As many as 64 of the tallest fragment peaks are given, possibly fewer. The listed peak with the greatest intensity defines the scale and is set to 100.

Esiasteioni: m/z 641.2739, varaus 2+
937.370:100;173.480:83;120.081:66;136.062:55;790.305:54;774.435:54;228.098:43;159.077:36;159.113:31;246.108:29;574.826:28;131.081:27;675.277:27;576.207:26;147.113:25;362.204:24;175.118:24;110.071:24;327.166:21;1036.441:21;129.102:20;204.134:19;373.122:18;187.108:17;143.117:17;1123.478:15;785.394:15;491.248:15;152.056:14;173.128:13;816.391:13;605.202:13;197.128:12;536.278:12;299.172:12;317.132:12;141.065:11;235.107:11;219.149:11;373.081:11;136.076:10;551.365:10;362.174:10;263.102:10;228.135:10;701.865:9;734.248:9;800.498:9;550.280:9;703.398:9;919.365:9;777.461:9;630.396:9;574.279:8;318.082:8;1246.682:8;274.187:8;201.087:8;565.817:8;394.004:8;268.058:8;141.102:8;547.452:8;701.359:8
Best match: SASVFDVY[Phospho]EGK (99%)
Modifications: phosphorylation on Y8
Elemental formula: C54H81N12O22P
Mass error: +0.5 ppm
Bonds covered: 8 of 10
Species: Alicyclobacillus acidoterrestris
Neutral mass: 1280.533 Da
Residues whose order the peaks leave open: S1-A2, Y8-E9
Peak labels: F immonium 120.081 | y1-H2O 129.102 | a2 131.081 | Y immonium 136.076 | b2-H2O 141.065 | y1 147.113 | b2 159.077 | y2-NH3 187.108 | y2 204.134 | b3-H2O 228.098 | internal FD-CO 235.107 | b3 246.108 | internal FD 263.102 | b4-H2O 327.166 | internal VFD 362.174 | internal Y[Phospho]E 373.081 | y4 576.207 | internal FDVY[Phospho] 605.202 | y5 675.277 | y6 790.305 | y7-H2O 919.365 | y7 937.370 | y8 1036.441 | y9 1123.478

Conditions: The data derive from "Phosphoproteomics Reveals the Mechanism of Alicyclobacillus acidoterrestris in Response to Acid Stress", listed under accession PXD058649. The sample originates from Alicyclobacillus acidoterrestris. The study asks how the juice-spoilage bacterium Alicyclobacillus acidoterrestris responds to acid stress at the level of protein phosphorylation. Log-phase cells were moved into medium at pH 2.0, 2.5, 3.0 or 4.0 (control) for 20 or 60 minutes and analysed by quantitative phosphoproteomics. Sample details: material: cells; medium: AAM medium. Protease for the digest: trypsin. Data were collected with HCD fragmentation on Q Exactive HF.